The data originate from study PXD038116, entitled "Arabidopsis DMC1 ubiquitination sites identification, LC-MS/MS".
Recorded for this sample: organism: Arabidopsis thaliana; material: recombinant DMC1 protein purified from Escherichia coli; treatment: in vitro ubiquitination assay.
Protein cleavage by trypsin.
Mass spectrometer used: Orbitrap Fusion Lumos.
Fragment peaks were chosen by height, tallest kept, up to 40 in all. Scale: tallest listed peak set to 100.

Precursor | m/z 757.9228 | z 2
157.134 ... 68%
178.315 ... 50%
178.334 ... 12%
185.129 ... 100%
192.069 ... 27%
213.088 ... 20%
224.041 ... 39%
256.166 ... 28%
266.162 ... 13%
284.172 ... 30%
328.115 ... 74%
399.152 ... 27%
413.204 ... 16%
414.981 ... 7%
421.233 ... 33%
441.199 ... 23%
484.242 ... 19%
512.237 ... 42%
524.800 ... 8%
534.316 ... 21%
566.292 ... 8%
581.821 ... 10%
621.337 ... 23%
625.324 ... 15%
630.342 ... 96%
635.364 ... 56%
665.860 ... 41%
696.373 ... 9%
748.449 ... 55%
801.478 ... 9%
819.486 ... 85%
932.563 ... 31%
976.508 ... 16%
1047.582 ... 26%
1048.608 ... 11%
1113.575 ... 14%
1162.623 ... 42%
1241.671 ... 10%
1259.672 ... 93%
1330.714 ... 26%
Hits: {"AIAPDDIAITLHHK": "very strong"}
Modified residues: none; Molecular formula: C68H111N19O20; Monoisotopic mass: 1513.8253 Da; Error: +3.8 ppm; Share of listed intensity explained: 80%; Bond coverage: 10 of 13; Observed mass: 1513.831 Da; Termini: one end was not made by the enzyme; Order taken from the database: A1-I2, H13-K14
Peak annotations: 157.13 [a2]; 185.13 [b2]; 213.09 [internal PD]; 256.17 [b3]; 266.16 [y2-H2O]; 284.17 [y2]; 328.12 [internal PDD]; 399.15 [internal APDD]; 421.23 [y3]; 441.20 [internal PDDI]; 512.24 [internal PDDIA]; 534.32 [y4]; 581.82 [y10²⁺]; 621.34 [y11-H2O²⁺]; 625.32 [internal PDDIAI]; 630.34 [y11²⁺]; 635.36 [y5]; 665.86 [y12²⁺]; 748.45 [y6]; 801.48 [y7-H2O]; 819.49 [y7]; 932.56 [y8]; 1162.62 [y10]; 1241.67 [y11-H2O]; 1259.67 [y11]; 1330.71 [y12]